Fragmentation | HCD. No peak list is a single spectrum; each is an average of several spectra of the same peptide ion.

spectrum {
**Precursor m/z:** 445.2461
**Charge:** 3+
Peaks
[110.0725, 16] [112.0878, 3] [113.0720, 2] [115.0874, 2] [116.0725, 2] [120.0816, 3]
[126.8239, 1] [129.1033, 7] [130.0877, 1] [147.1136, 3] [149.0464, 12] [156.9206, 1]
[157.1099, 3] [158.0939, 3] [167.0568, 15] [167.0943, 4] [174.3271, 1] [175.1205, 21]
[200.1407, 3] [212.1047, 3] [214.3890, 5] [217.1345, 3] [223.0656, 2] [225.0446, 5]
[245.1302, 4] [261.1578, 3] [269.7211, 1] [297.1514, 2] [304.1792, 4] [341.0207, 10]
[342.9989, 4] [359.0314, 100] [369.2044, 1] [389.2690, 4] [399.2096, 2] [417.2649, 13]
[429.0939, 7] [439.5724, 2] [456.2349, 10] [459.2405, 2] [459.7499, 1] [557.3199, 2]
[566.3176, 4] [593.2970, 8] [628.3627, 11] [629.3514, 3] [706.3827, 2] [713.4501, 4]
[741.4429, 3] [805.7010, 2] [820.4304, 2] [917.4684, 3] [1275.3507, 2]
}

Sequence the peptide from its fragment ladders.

The neutral mass calculated from the precursor m/z 445.2461 and charge 3+ is 1332.716 Da.

The y ladder begins at 19.018 (water plus a proton) and is read from the C-terminus:
y1 175.1205: +156.1027 = R
y? 369.2044: +194.0839 = a gap consistent with G + H
y? 456.2349: +87.0305 = S
y? 593.2970: +137.0621 = H
y? 706.3827: +113.0857 = L/I
y? 820.4304: +114.0477 = N
y? 917.4684: +97.0380 = P
Difference between MH+ and the last y ion: 416.26 = a gap (residues unknown)

Reading from the N-terminal end, the b series starts at a proton (1.007):
b2 304.1792: +303.1719 = a gap consistent with F + R
b3 417.2649: +113.0857 = L/I
b5 628.3627: +211.0978 = a gap consistent with N + P
b6 741.4429: +113.0802 = L/I

Combined: [303.1719 Da]LPNLHS[194.0839 Da]R. These steps give only the mass of each gap. Any L could be I.

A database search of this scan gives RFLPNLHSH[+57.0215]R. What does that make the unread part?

The gap of 303.1719 is RF, calculated 303.170.
The gap of 194.0839 is H[+57.0215], calculated 194.080.
The whole peptide comes to 1332.716 Da, against 1332.716 measured.

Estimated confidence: very likely
Fragment assignments: imm(H) 110.0725, imm(R-NH3) 112.0878, imm(F) 120.0816, y1-H2O+ 157.1099, y1-NH3+ 158.0939, y1+ 175.1205, y4++ 297.1514, b2+ 304.1792, y2+ 369.2044, a3+ 389.2690, b3+ 417.2649, precursor-NH3+++ 439.5724, y3+ 456.2349, y7++ 459.2405, y7++ isotope 459.7499, y4+ 593.2970, b5+ 628.3627, y5+ 706.3827, a6+ 713.4501, b6+ 741.4429, y6+ 820.4304, y7+ 917.4684